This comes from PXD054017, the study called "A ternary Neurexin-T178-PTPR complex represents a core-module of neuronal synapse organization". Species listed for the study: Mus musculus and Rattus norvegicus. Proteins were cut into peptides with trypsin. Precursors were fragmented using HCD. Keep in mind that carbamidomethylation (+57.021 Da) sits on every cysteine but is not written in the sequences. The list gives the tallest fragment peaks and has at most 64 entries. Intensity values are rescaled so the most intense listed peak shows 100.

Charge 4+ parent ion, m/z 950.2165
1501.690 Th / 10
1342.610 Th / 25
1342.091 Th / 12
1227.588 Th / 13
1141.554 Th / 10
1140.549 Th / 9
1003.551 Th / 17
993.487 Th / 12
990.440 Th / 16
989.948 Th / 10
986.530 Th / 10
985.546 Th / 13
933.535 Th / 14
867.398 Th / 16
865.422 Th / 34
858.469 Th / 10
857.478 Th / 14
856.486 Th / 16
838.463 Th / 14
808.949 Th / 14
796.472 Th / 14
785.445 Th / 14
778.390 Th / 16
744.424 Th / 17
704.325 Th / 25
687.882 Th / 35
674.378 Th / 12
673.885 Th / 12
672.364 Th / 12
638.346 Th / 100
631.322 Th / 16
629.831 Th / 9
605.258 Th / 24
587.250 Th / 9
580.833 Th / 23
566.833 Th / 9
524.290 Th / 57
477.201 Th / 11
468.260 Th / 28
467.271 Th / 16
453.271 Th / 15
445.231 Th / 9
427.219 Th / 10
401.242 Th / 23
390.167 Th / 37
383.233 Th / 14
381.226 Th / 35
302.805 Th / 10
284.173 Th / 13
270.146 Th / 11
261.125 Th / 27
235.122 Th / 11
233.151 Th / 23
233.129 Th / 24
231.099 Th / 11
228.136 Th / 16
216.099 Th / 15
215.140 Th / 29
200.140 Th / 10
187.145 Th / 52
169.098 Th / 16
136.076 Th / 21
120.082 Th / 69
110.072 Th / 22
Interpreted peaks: 284.173 y2 +HK, 381.226 y3 +P, 468.260 y4 +S, 631.322 y5 +Y, 778.390 y6 +F, 865.422 y7 +S, 993.487 y8 +Q, 1140.549 y9 +F, 1227.588 y10 +S, 1342.610 y11 +D, 989.948 y17(2+), 215.140 b2 +TL, 445.231 b4 +TE, 672.364 b6 +IN, 785.445 b7 +I, 856.486 b8 +A, 1003.551 b9 +F, 427.219 b4-H2O, 838.463 b8-H2O, 985.546 b9-H2O, 986.530 b9-NH3, 187.145 a2, 200.140 int IN-CO, 216.099 int SQ, 228.136 int IN, 231.099 int TE, 233.129 int PY-CO, 235.122 int PH, 261.125 int PY, 390.167 int PYE, 477.201 int PYES, 605.258 int PYESQ, 704.325 int PYESQV, 110.072 immonium H, 120.082 immonium F, 136.076 immonium Y, 1141.554 y9+i
Assignment: TLTEINIAFLPYESQVYSLDSADSFQSFYSPHK
Confidence: 99%
PTMs: none
Molecular formula: C175H253N39O56
Precursor mass error: +5.8 ppm
Intensity explained: 58%
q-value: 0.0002